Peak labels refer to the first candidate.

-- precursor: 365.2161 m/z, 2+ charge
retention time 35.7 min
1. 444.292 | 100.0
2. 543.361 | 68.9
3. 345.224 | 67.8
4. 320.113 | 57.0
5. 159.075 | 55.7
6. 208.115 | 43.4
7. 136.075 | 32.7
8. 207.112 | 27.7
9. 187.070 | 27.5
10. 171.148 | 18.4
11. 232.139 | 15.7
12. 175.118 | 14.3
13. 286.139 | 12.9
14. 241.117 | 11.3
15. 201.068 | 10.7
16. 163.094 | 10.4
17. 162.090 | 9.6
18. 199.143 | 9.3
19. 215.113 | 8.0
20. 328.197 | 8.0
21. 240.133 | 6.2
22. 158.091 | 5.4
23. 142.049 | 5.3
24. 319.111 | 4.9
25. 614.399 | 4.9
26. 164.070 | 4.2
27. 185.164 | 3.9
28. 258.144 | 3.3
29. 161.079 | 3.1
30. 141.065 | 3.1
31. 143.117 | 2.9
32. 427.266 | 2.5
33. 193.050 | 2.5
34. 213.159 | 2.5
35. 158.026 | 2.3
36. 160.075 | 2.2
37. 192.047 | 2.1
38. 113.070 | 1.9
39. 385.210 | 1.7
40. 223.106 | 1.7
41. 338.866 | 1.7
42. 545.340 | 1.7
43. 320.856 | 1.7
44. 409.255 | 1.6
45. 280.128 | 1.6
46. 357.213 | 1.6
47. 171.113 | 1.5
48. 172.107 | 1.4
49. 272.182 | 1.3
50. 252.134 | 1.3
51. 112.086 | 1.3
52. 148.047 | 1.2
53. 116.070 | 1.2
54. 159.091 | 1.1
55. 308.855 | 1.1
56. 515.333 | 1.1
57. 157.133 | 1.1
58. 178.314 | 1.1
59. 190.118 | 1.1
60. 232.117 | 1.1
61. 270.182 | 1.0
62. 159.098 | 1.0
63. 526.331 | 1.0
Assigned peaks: {"y1": 175.118, "y2": 232.139, "y3": 345.224, "y4": 444.292, "y5": 543.361, "y5++": 272.182, "y6": 614.399, "b2": 187.070, "b3": 286.139, "b4": 385.210, "y1-NH3": 158.091, "y2-NH3": 215.113, "y3-NH3": 328.197, "y4-NH3": 427.266, "y5-NH3": 526.331, "a2": 159.075, "a3": 258.144, "a4": 357.213, "int AV-CO": 143.117, "int AV": 171.113, "int VV-CO": 171.148, "int VL-CO": 185.164, "int VV": 199.143, "int VL": 213.159, "int AVV": 270.182, "imm R-NH3": 112.086}
Hits: {"N(+0.98)AVVLGR": "98%"}
Modifications: deamidation on N1
Formula: C31H56N10O10
Precursor mass error: -0.6 ppm
Explained intensity: 63%

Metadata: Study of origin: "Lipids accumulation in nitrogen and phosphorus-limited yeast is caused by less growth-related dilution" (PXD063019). Species listed for the study: Yarrowia lipolytica and Rhodotorula toruloides. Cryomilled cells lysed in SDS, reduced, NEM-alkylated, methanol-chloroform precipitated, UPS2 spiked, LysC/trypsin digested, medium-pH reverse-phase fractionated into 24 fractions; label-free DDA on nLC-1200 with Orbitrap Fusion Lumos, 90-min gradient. Experimental condition: strain: IFO0880; material: cells; method: label-free data-dependent acquisition, Orbitrap Fusion Lumos. For digestion, trypsin was used. The peptide ions were fragmented by HCD.